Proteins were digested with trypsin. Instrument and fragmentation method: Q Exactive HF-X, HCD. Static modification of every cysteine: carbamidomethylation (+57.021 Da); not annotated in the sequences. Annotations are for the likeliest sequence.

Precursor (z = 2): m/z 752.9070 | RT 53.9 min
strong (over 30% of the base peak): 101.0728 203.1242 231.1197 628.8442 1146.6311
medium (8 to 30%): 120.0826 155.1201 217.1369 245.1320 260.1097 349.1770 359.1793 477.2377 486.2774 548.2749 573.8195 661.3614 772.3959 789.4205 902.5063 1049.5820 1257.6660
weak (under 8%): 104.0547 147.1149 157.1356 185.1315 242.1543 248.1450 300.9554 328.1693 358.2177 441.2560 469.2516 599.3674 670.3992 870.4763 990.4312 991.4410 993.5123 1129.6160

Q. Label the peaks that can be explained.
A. [(147.11, "y1"), (349.18, "y3"), (477.24, "y4"), (548.27, "y5"), (661.36, "y6"), (789.42, "y7"), (902.51, "y8"), (1049.58, "y9"), (1146.63, "y10"), (573.82, "y10++"), (231.12, "b2"), (359.18, "b3"), (772.40, "y7-NH3"), (1257.67, "y11-NH3"), (628.84, "y11-H2O++"), (203.12, "a2"), (157.14, "int. LA-CO"), (185.13, "int. LA"), (217.14, "int. PF-CO"), (242.15, "int. LQ"), (245.13, "int. PF"), (260.11, "int. MQ"), (358.22, "int. PFL"), (486.28, "int. QPFL"), (599.37, "int. PFLQL"), (670.40, "int. PFLQLA"), (101.07, "imm Q"), (104.05, "imm M"), (120.08, "imm F")]

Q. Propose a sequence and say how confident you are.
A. VMQPFLQLAQSDK
Estimated confidence: 0.99

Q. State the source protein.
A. Aminopeptidase (ampS, A0A2X0QC18, Brochothrix thermosphacta), residues 127 to 139 (not unique: other genes encoding it, 1).

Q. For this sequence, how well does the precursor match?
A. The computed m/z is 752.8951; the error is therefore +15.9 ppm.

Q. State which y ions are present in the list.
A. y1, y3, y4, y5, y6, y7, y8, y9 and y10.

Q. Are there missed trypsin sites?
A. Missed sites: 0.